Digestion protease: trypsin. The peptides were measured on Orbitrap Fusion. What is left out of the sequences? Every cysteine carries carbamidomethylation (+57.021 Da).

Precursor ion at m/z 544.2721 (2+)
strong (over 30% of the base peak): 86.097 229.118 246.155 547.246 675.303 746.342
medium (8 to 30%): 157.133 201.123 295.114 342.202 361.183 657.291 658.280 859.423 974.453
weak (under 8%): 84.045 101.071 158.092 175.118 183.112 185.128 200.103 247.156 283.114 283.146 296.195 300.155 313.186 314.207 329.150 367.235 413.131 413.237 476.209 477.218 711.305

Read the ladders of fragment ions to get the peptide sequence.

Precursor m/z 544.2721, charge 2+, neutral mass 1086.530 Da.

y series, reading in from the C-terminus, initial value water plus a proton (19.018):
y1 175.118: +156.100 = R
y2 246.155: +71.037 = A
y3 361.183: +115.028 = D
y4 476.209: +115.026 = D
y5 547.246: +71.037 = A
y6 675.303: +128.057 = Q
y7 746.342: +71.039 = A
y8 859.423: +113.081 = L/I
y9 974.453: +115.030 = D
What is left from the last y ion to MH+: 113.08 = L/I

Stepping through the b ions from the N-terminus, beginning from a proton (1.007):
b2 229.118: +228.111 = a mass that would fit D + L/I, or E + V, or M + P
b3 342.202: +113.084 = L/I
b4 413.237: +71.035 = A

The peptide LDLAQADDAR is the match, with a theoretical mass of 1086.531 Da. The mass differences alone cannot distinguish L from I.

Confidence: 0.99
Ions assigned: 84.045 -> imm. Q-NH3, 86.097 -> imm. L/I, 101.071 -> imm. Q, 157.133 -> internal-LA-CO, 158.092 -> y1-NH3+, 175.118 -> y1+, 185.128 -> internal-LA, 200.103 -> internal-AQ, 201.123 -> a2+, 229.118 -> b2+, 246.155 -> y2+, 300.155 -> internal-DLA, 313.186 -> internal-LAQ, 314.207 -> a3+, 329.150 -> y6-H2O++, 342.202 -> b3+, 361.183 -> y3+, 413.237 -> b4+, 476.209 -> y4+, 547.246 -> y5+, 657.291 -> y6-H2O+, 658.280 -> y6-NH3+, 675.303 -> y6+, 746.342 -> y7+, 859.423 -> y8+, 974.453 -> y9+